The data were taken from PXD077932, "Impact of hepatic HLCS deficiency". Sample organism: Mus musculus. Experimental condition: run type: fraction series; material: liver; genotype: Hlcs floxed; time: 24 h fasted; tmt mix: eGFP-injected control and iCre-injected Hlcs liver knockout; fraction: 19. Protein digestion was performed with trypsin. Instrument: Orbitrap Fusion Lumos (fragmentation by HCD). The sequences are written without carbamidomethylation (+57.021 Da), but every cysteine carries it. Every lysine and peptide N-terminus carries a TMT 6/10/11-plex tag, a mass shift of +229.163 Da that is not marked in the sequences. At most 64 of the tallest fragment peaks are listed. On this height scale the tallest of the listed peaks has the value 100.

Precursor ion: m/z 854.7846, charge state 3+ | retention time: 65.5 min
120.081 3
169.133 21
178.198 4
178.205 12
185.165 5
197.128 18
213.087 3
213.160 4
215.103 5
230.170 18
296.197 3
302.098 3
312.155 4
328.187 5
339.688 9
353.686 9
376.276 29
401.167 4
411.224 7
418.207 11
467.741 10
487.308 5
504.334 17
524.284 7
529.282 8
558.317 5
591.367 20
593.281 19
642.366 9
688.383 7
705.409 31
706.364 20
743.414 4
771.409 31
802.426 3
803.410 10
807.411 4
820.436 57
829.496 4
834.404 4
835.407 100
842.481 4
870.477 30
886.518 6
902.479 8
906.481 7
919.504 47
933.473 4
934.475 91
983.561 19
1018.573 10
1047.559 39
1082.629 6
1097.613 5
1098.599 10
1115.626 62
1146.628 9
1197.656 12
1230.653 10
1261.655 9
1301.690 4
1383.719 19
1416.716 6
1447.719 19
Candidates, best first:
  SM(+15.99)EIEVLVDADPVVDNSQK, probability 99%
Monoisotopic mass: 2561.3300 Da
Precursor error: +0.8 ppm
Bond coverage: 16 of 18
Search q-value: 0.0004
Protein match: Cytosolic acyl coenzyme A thioester hydrolase (Acot7, Q91V12)
Location: 304-322
Organism: Mus musculus
Residues the ladder does not order: S1-E3
Peak identities: 169.133 -> internal-PV-CO; 185.165 -> internal-VL-CO; 197.128 -> internal-PV; 213.087 -> internal-DP; 213.160 -> internal-VL; 215.103 -> internal-VD; 230.170 -> tag ion; 296.197 -> internal-PVV; 302.098 -> internal-DAD; 312.155 -> internal-DPV; 328.187 -> internal-LVD; 376.276 -> y1; 401.167 -> internal-VDAD; 411.224 -> internal-DPVV; 487.308 -> y2-NH3; 504.334 -> y2; 529.282 -> b3-CH4SO; 558.317 -> y8(2+); 591.367 -> y3; 593.281 -> b3; 642.366 -> b4-CH4SO; 688.383 -> y4-NH3; 705.409 -> y4; 706.364 -> b4; 771.409 -> b5-CH4SO; 802.426 -> y5-H2O; 803.410 -> y5-NH3; 807.411 -> a5; 820.436 -> y5; 835.407 -> b5; 870.477 -> b6-CH4SO; 902.479 -> y6-NH3; 906.481 -> a6; 919.504 -> y6; 934.475 -> b6; 983.561 -> b7-CH4SO; 1018.573 -> y7; 1047.559 -> b7; 1082.629 -> b8-CH4SO; 1097.613 -> y8-H2O; 1098.599 -> y8-NH3; 1115.626 -> y8; 1146.628 -> b8; 1197.656 -> b9-CH4SO; 1230.653 -> y9; 1261.655 -> b9; 1301.690 -> y10; 1383.719 -> b11-CH4SO; 1416.716 -> y11; 1447.719 -> b11